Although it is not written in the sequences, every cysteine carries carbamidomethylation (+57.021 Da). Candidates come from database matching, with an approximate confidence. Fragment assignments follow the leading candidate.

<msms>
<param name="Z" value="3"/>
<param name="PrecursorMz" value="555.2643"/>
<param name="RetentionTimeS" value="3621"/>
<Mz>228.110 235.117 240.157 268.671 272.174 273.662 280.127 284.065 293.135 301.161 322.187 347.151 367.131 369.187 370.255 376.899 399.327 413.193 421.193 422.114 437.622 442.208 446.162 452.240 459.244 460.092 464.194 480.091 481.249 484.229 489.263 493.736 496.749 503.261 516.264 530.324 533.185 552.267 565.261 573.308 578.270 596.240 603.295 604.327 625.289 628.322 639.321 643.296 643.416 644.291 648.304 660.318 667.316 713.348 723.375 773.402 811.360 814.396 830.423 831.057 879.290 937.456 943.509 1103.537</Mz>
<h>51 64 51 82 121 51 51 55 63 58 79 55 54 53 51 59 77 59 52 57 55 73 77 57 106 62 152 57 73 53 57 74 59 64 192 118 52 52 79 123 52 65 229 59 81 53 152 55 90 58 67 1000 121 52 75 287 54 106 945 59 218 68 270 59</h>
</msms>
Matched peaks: y2+ (322.187), y3+ (459.244), y4+ (516.264), y5+ (603.295), y6+ (660.318), y7+ (773.402), y8+ (830.423), y9+ (943.509), y10+ (1103.537), y10++ (552.267), y6-NH3+ (643.296), a2+ (272.174), internal CTC (422.114)
Best match: LWCTCLGLGSGHFR - 99%
PTMs: only the fixed ones
Theoretical neutral mass: 1662.7759 Da
Precursor error: -2.9 ppm
Explained intensity: 48%
Bonds covered: 9 of 13
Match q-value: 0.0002
Observed mass: 1662.771 Da

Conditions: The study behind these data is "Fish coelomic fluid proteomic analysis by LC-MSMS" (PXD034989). The protease used was trypsin. Instrument used: timsTOF Pro.